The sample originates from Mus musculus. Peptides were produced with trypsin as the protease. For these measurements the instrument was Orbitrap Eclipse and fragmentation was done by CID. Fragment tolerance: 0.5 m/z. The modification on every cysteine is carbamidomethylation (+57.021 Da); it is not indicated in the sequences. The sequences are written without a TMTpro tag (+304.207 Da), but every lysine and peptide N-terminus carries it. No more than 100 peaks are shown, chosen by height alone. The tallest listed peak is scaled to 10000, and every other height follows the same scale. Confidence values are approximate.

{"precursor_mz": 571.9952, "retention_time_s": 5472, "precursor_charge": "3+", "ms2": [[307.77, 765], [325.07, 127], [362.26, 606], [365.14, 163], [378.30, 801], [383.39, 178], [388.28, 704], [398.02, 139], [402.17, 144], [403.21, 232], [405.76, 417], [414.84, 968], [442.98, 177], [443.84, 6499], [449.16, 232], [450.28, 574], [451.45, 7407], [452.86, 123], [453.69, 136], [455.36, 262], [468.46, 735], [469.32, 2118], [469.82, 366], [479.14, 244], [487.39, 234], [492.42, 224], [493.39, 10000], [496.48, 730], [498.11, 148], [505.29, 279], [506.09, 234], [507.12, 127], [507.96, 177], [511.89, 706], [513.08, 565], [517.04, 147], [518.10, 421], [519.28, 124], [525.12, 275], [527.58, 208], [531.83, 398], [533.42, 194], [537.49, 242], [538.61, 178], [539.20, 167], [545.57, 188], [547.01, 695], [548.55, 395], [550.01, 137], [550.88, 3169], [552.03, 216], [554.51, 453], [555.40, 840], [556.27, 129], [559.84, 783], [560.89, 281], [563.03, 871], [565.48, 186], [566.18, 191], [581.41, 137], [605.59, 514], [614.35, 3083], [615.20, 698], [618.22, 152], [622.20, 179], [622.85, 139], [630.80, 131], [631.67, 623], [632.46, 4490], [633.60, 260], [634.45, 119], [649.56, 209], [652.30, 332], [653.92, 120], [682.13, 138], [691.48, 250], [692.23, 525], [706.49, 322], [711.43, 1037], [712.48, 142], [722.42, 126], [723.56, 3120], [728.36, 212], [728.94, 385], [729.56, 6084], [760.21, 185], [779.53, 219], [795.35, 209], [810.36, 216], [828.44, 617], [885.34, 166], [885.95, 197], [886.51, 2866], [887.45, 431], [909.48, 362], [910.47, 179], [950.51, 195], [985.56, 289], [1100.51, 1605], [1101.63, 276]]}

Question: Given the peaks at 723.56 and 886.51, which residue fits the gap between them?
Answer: The step is 162.95; tyrosine (Y) has residue mass 163.06 and matches it.

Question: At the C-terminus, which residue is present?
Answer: It is lysine (K).

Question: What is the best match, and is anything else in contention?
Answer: YALAYVDYK
Probability correct: 99%

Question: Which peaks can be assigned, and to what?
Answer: 451.45 y1, 614.35 y2, 729.56 y3, 828.44 y4, 414.84 y4^2, 496.48 y5^2, 468.46 b1, 723.56 b4, 886.51 b5, 443.84 b5^2, 985.56 b6, 493.39 b6^2, 1100.51 b7, 550.88 b7^2, 632.46 b8^2, 711.43 y3-H2O, 615.20 y2 iso1, 712.48 y3-H2O iso1, 887.45 b5 iso1, 1101.63 b7 iso1

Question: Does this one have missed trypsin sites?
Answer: No.

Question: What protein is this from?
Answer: Mitochondrial import receptor subunit TOM34 (Tomm34, Q9CYG7), residues 101 to 109.